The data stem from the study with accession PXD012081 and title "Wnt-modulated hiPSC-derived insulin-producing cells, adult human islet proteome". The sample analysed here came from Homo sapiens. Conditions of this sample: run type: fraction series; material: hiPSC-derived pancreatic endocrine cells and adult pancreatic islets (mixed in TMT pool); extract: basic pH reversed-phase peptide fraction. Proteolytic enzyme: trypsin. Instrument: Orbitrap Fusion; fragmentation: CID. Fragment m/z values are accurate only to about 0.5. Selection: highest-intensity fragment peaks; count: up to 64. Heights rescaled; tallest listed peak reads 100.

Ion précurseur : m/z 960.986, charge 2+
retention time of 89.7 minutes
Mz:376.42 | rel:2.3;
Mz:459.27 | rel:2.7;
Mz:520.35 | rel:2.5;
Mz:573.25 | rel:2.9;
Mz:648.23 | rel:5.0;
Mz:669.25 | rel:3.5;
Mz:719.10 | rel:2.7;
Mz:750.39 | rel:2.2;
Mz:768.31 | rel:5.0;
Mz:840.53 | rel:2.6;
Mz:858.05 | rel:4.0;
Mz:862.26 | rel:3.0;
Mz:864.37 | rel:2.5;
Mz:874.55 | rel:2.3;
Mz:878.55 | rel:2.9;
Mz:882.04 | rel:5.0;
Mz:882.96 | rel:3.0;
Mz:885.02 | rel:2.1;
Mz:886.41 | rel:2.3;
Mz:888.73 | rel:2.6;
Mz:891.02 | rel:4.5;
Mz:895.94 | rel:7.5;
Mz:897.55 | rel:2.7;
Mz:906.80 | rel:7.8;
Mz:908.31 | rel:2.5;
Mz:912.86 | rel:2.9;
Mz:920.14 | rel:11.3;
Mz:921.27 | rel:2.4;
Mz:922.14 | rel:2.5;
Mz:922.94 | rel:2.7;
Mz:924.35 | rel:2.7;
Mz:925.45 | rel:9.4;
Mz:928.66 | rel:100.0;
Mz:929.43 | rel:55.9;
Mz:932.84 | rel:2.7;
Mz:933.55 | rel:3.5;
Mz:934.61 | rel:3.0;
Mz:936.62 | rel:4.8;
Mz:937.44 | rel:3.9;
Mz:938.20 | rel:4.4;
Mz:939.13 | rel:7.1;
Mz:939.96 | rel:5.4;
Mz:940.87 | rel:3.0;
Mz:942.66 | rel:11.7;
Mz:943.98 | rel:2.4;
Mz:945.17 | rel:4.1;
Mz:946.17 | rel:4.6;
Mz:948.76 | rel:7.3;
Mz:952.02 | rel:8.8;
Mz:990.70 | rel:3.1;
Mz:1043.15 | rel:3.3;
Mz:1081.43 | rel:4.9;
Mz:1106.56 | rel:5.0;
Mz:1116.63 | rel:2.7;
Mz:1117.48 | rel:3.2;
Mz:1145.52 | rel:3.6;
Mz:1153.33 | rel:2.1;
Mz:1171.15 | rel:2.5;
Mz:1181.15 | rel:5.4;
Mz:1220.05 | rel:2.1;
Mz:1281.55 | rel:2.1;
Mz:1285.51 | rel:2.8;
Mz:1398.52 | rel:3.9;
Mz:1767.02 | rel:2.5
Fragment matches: y4 = 750.39, b4 = 768.31, b8 = 1285.51, b9 = 1398.52, precursor-H2O++ = 952.02
Possible identities:
1. (+229.16)-DMYEQFQNIM(+15.99)K(+229.16) (prob. 90%)
Modifications: a TMT 6/10/11-plex tag on the N-terminus, oxidation on M10 and a TMT 6/10/11-plex tag on K11; Formula: C79[13C]8H135N17[15N]2O25S2; Calculated monoisotopic mass: 1919.9527 Da; Intensity explained: 6%; Cleavages seen: 4 of 10; Species: Homo sapiens; Observed mass: 1919.957 Da; Residues the ladder does not order: D1-E4, Q5-Q7, M10-K11